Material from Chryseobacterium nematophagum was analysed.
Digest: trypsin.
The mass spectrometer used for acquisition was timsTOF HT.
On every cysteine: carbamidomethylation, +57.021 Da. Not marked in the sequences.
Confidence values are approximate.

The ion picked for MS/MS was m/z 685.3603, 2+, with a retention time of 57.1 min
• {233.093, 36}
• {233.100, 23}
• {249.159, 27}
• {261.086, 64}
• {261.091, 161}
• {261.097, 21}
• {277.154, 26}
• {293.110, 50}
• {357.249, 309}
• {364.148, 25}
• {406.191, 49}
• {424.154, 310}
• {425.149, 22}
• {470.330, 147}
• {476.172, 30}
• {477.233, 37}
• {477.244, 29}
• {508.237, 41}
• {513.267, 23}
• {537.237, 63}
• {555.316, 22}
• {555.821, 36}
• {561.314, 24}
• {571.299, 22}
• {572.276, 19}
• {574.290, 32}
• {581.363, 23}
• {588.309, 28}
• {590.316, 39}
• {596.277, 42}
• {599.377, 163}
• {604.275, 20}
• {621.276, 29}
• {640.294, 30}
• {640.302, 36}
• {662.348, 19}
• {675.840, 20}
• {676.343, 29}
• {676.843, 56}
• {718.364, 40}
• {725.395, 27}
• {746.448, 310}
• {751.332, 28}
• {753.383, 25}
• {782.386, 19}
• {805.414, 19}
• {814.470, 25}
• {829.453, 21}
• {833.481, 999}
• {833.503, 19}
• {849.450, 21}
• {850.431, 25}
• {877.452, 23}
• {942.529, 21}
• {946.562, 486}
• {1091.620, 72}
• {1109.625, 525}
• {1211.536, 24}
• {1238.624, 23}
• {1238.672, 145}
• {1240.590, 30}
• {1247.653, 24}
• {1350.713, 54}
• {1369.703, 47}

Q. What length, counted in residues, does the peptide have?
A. The peptide is 11 residues long.

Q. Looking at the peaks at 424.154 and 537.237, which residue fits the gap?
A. Taking the difference yields 113.083, in agreement with leucine or isoleucine (L/I), residue mass 113.084.

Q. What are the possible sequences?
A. MEYLSFELPIK [very strong, 99%]

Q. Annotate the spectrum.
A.
833.481	y7
1109.625	y9
946.562	y8
424.154	b3
746.448	y6
357.249	y3
599.377	y5
261.091	b2
470.330	y4
1238.672	y10
1091.620	y9-18
537.237	b4
676.843	p-17^2
1369.703	p
477.233	int. LSFE
233.093	a2
676.343	p-18^2
249.159	int. YL-28
277.154	int. YL
364.148	int. SFE
581.363	y5-18
555.316	y9^2

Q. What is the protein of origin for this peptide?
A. Acetyl-coenzyme A carboxylase carboxyl transferase subunit alpha (accA, A0A3M7L618), residues 1 to 11.

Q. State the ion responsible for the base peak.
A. m/z 833.481 is assigned as y7, that is, the last 7 residues (SFELPIK), charge 1+.